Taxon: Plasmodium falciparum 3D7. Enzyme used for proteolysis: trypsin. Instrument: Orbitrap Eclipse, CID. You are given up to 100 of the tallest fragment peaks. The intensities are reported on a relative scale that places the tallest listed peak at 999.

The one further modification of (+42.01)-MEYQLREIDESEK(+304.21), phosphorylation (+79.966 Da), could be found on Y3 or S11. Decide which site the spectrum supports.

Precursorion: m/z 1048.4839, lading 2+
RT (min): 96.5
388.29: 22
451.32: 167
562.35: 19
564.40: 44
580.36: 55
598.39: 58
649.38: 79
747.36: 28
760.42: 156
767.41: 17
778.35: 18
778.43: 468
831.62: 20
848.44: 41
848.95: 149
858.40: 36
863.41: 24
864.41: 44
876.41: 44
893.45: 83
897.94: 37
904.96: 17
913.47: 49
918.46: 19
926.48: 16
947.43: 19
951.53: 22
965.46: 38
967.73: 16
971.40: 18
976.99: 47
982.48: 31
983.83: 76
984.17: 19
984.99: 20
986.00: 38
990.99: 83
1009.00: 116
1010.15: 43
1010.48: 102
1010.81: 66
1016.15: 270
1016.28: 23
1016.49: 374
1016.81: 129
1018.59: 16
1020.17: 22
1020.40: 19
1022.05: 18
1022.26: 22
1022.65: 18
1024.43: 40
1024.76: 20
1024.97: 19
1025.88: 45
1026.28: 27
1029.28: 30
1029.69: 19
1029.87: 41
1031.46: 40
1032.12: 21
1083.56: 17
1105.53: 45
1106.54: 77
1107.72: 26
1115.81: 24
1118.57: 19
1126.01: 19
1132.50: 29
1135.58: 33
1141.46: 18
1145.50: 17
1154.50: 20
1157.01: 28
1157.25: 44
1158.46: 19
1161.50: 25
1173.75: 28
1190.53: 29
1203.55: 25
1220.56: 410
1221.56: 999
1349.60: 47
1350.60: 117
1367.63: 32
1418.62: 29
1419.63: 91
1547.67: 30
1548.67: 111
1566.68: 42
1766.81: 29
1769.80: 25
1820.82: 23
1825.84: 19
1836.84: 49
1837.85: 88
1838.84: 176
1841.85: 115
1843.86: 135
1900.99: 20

The modification is located at S11, i.e. (+42.01)-MEYQLREIDES(+79.97)EK(+304.21). Judged by b8+ at 1105.53, b9+ at 1220.56 and b10+ at 1349.60, the fit is to S11 and not to Y3.

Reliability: confident
Peak annotations: 451.32 is y1+, 562.35 is y2-H2O+, 580.36 is y2+, 649.38 is y3-H3PO4+, 747.36 is y3+, 778.43 is y4-H3PO4+, 848.44 is y11-H3PO4++, 858.40 is y4-H2O+, 863.41 is b6+, 876.41 is y4+, 893.45 is y5-H3PO4+, 1105.53 is b8+, 1135.58 is y7-H3PO4+, 1220.56 is b9+, 1349.60 is b10+, 1418.62 is b11-H3PO4+, 1547.67 is b12-H3PO4+